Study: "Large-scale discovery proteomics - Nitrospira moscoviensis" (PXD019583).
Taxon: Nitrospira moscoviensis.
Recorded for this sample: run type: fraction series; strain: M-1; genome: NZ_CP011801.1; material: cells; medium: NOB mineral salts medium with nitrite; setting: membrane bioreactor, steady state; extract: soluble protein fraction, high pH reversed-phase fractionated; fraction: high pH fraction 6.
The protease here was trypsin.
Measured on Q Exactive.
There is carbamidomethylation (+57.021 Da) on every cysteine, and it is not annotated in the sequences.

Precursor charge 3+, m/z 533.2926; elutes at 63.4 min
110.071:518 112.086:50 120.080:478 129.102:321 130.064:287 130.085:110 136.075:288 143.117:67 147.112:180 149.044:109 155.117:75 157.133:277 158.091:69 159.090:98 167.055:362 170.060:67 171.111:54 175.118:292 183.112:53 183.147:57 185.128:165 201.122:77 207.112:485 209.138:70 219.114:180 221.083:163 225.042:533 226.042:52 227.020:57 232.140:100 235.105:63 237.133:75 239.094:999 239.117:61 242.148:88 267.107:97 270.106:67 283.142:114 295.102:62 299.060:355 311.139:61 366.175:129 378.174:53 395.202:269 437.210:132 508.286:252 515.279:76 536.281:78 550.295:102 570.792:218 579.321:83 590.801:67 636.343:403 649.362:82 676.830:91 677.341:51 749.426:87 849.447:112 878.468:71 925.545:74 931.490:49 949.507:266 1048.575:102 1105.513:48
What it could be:
1. IAVEHVAELGALYGR (prob. 0.99)
Modifications: none
Chemical formula: C72H116N20O21
Calculated monoisotopic mass: 1596.8624 Da
Error: -4.0 ppm
From protein: Ribulose bisphosphate carboxylase-like protein (RuBisCO type IV-like protein) (rlp, A0A0K2G8H0)
Residues: 341-355
Protein's organism: Nitrospira moscoviensis
Residues whose order the peaks leave open: I1-A2, V3-H5
Labelled peaks: Imm-H at 110.071 | Imm-R-NH3 at 112.086 | Imm-Y at 136.075 | a2 at 157.133 | y1-NH3 at 158.091 | y1 at 175.118 | b2 at 185.128 | y2 at 232.140 | int LGA at 242.148 | int VEH at 366.175 | y3-NH3 at 378.174 | y3 at 395.202 | int AVEH at 437.210 | y4 at 508.286 | b5 at 550.295 | y5 at 579.321 | y6 at 636.343 | b6 at 649.362 | y7 at 749.426 | b8 at 849.447 | y8 at 878.468 | y9-H2O at 931.490 | y9 at 949.507 | y10 at 1048.575